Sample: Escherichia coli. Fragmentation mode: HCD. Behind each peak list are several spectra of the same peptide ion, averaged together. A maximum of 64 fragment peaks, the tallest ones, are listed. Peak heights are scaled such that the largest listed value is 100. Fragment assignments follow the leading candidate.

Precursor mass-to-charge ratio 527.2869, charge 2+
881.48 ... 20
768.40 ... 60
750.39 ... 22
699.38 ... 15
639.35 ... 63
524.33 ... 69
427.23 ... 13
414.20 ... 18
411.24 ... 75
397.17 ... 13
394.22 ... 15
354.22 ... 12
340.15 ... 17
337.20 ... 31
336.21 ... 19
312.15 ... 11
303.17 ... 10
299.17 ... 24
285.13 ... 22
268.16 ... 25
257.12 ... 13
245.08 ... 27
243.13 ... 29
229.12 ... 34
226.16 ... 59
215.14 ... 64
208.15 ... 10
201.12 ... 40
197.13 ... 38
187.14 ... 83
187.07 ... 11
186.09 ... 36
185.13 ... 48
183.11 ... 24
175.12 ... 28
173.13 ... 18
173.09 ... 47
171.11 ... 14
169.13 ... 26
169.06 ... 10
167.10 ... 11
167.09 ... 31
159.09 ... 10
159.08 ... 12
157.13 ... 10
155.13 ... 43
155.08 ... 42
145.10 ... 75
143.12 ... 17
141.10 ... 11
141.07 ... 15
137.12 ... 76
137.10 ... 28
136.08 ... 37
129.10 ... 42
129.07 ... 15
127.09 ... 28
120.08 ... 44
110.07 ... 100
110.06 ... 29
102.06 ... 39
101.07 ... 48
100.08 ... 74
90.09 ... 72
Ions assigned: 137.12 = y1-H2O, 411.24 = y4, 145.10 = a2, 524.33 = y5, 639.35 = y6, 768.40 = y7, 226.16 = y2, 101.07 = imm(Q), 173.09 = b2, 155.13 = y1, 155.08 = b2-H2O, 102.06 = imm(E), 337.20 = y3-NH3, 268.16 = b3-H2O, 299.17 = internal LGQ, 750.39 = y7-H2O, 881.48 = y8, 336.21 = y3-H2O, 414.20 = internal DLGQ, 394.22 = y4-NH3, 257.12 = internal GQA, 354.22 = y3, 208.15 = y2-H2O
Candidate sequences:
1. ATLEDLGQAK(+8.01), probability 0.99
Monoisotopic mass: 1052.5593 Da
Explained intensity: 43%
Order taken from the database: A1-T2